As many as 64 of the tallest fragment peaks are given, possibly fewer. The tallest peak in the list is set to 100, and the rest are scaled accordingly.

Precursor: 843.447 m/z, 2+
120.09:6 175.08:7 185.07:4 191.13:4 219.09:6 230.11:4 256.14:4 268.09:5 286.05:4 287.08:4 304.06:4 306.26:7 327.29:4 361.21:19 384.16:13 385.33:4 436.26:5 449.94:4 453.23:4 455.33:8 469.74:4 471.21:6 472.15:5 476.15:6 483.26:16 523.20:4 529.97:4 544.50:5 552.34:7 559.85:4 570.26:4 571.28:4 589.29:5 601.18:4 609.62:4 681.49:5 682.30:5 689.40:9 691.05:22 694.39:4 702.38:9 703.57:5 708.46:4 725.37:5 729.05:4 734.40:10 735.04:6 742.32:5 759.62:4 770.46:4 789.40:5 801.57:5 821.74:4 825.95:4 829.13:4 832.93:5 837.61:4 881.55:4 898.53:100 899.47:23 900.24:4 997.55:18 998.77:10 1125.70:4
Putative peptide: AFSPTGQVPVLLDGER (80%); or AFSPTGQVPVLIDGER (20%)
Precursor neutral mass: 1684.879 Da
Annotated peaks (best match): 120.09 [imm(F)] | 175.08 [y1] | 191.13 [a2] | 219.09 [b2] | 287.08 [y2-NH3] | 304.06 [y2] | 306.26 [b3] | 361.21 [y3] | 476.15 [y4] | 589.29 [y5] | 689.40 [b7] | 691.05 [y13^2+] | 702.38 [y6] | 703.57 [y6 isotope] | 734.40 [y14^2+] | 770.46 [b8-H2O] | 801.57 [y7] | 881.55 [y8-NH3] | 898.53 [y8] | 899.47 [y8 isotope] | 997.55 [y9] | 1125.70 [y10]

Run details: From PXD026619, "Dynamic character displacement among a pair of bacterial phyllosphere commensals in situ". Species in the dataset: Rhizobium sp. Leaf68 and Sphingomonas sp. Leaf257. Enzymatic digestion was performed using trypsin. Tandem mass spectra were obtained on Orbitrap Fusion by means of HCD fragmentation. Low-resolution MS/MS; allow 0.5 m/z on fragment masses.